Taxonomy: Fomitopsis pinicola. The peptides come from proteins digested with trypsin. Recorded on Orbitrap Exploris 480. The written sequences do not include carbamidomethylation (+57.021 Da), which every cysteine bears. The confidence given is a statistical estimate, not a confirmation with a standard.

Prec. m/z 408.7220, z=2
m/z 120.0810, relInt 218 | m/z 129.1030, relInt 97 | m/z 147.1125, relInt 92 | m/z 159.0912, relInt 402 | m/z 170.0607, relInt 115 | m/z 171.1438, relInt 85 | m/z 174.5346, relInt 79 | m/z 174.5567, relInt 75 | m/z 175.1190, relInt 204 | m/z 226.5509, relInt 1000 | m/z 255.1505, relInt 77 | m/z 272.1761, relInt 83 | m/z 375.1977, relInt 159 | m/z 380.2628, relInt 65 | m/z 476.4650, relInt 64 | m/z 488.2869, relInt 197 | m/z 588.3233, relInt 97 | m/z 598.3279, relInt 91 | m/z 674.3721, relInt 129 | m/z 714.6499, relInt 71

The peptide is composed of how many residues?
Number of residues: 7.

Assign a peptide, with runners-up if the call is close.
AAWLAER
Match confidence: almost certain
Alternatives: none close

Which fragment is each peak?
[(159.0912, "imm. W"), (175.1190, "y(1)"), (375.1977, "y(3)"), (488.2869, "y(4)"), (674.3721, "y(5)")]

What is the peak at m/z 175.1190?
What appears at m/z 175.1190 is y(1), namely the last residue (R), charge 1+.

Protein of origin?
Fatty acid synthase subunit alpha (FOMPIDRAFT_96274, S8EEG1, Fomitopsis schrenkii), residues 877 to 883; it is shared, with other genes numbering 2.

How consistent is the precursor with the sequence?
m/z (calc) = 408.7218; error = +0.6 ppm.